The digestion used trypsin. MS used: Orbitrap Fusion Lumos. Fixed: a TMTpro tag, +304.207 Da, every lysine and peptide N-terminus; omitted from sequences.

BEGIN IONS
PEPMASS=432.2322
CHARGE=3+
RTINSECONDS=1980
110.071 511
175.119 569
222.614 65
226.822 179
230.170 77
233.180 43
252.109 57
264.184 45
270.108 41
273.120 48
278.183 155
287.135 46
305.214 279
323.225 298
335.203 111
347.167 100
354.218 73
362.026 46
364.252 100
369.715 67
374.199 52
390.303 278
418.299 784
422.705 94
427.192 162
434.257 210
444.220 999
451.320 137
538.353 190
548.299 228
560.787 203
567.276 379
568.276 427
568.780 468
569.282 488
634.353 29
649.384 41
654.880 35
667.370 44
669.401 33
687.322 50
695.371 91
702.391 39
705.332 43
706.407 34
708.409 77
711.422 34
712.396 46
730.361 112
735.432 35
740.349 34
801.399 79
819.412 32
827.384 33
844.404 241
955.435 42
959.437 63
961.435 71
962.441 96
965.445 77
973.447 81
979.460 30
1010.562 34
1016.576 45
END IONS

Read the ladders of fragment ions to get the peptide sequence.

The precursor, m/z 432.2322 with charge state 3+, has neutral mass 1293.675 Da.

Reading the y ions from the C-terminus, with water plus a proton (19.018) as the start:
y1 175.119: +156.101 = R
y3 347.167: +172.048 = perhaps D + G (order unknown)
y4 444.220: +97.053 = P
How far from the last y ion to MH+? 850.46 = a gap, left open

b-ion ladder, read starting at the N-terminus, from a single proton (1.007):
b1 434.257: +433.250 = E with the terminal +304.21
b2 548.299: +114.042 = N
b3 695.371: +147.072 = F

Joining the ladders at b 695.371 and y 444.220: 156.10 = R

These singly charged ions give only part of the sequence: ENFRP<gap 172.048>R.

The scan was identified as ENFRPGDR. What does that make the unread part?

172.048 Da is GD, whose residues add up to 172.048.
The whole peptide comes to 1293.675 Da, against 1293.675 measured.

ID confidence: confident
Annotated peaks: [(444.220, "y4"), (175.119, "y1"), (305.214, "tag ion"), (844.404, "y7-NH3"), (548.299, "b2"), (434.257, "b1"), (560.787, "b7(2+)"), (427.192, "y4-NH3"), (730.361, "y6-NH3"), (347.167, "y3"), (422.705, "y7-NH3(2+)"), (695.371, "b3"), (222.614, "y4(2+)"), (374.199, "y6(2+)"), (273.120, "y2-NH3"), (667.370, "a3"), (270.108, "PGD internal")]